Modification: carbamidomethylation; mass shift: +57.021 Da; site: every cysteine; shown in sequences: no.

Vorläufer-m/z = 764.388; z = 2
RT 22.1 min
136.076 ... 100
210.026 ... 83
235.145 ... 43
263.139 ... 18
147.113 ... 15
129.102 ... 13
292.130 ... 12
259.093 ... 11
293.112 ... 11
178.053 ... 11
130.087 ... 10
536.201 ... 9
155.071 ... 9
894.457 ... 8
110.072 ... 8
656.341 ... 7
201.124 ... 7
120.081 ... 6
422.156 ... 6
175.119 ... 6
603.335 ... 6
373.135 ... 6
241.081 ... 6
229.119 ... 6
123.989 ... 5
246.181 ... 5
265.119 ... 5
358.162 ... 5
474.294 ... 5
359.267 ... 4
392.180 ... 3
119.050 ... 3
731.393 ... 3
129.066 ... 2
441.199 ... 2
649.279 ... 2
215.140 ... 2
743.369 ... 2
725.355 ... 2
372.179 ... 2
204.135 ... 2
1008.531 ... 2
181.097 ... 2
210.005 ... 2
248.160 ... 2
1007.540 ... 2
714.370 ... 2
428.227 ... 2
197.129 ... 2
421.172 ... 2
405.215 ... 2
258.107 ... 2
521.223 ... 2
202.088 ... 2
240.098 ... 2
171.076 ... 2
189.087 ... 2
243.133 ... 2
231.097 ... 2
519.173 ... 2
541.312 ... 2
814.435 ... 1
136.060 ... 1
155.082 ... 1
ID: VYEEIYQEDLVK, probability 99%
Modified residues: none; Monoisotopic mass: 1526.7504 Da; Bonds covered: 10 of 11; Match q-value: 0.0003; Measured neutral mass: 1526.761 Da; Order not fixed by the main ion series: V1-Y2
Peak labels:
129.102 y1-H2O
130.087 y1-NH3
136.076 imm Y
147.113 y1
201.124 int(DL-CO)
215.140 int(EI-CO)
229.119 int(DL)
231.097 int(EE-CO)
235.145 a2
240.098 int(QE-H2O)
241.081 int(EE-H2O)
243.133 int(EI)
246.181 y2
258.107 int(QE)
259.093 int(EE)
263.139 b2
265.119 int(YE-CO)
292.130 int(YQ)
293.112 int(YE)
358.162 int(EDL)
359.267 y3
372.179 int(EEI)
373.135 int(QED)
392.180 b3
405.215 int(IYQ)
421.172 int(YQE)
422.156 int(YEE)
474.294 y4
521.223 b4
536.201 int(YQED)
603.335 y5
714.370 y6-NH3
731.393 y6
894.457 y7
1007.540 y8

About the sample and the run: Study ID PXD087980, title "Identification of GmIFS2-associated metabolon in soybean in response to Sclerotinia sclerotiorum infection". The sample is from Glycine max. Stem protein extract; anti-GFP magnetic bead co-IP; on-bead trypsin digestion; HLB cleanup; Easy-nLC 1000 C18 nano-LC, 150 min gradient; Q Exactive top-10 DDA, m/z 300–2000. Sample details: strain: Williams 82; material: stem; genotype: GmIFS2-YFP transgenic; treatment: Sclerotinia sclerotiorum infection; extract: anti-GFP co-immunoprecipitation. The enzyme used for digestion was trypsin. Instrument: Q Exactive.